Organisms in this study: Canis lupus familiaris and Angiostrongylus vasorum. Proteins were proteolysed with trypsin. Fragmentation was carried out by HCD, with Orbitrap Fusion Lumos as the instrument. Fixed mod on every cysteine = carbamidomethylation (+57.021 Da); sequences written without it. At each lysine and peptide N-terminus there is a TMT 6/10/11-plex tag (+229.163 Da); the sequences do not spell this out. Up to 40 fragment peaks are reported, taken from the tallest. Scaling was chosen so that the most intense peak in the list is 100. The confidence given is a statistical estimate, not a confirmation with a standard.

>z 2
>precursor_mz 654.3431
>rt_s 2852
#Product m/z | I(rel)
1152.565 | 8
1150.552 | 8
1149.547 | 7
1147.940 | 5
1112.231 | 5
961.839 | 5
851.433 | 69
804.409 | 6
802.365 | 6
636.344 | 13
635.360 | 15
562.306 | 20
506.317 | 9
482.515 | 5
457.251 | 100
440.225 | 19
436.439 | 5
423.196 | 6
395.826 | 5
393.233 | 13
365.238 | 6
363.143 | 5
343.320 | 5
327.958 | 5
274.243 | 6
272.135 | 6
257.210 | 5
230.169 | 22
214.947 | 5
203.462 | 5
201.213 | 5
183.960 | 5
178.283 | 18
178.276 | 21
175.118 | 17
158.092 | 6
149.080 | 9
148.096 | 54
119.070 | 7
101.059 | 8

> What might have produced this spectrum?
{"YIETDPANR": "near certain, 98%"}

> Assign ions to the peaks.
457.25 y(4)+ | 851.43 b(5)+ | 230.17 whole tag | 440.23 y(4)-NH3+ | 175.12 y(1)+ | 635.36 b(3)+ | 393.23 b(1)+ | 506.32 b(2)+ | 802.37 y(7)+ | 272.14 y(2)-NH3+ | 158.09 y(1)-NH3+ | 365.24 a(1)+

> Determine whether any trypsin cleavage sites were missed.
Missed cleavages: none.

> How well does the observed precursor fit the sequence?
Theoretical m/z = 654.3433, thus error = -0.3 ppm.

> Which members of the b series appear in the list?
b1, b2, b3 and b5.

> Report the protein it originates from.
Gelsolin (GSN, Q3SX14, Bos taurus), residues 679 to 687 (other genes whose proteins hold it: 1).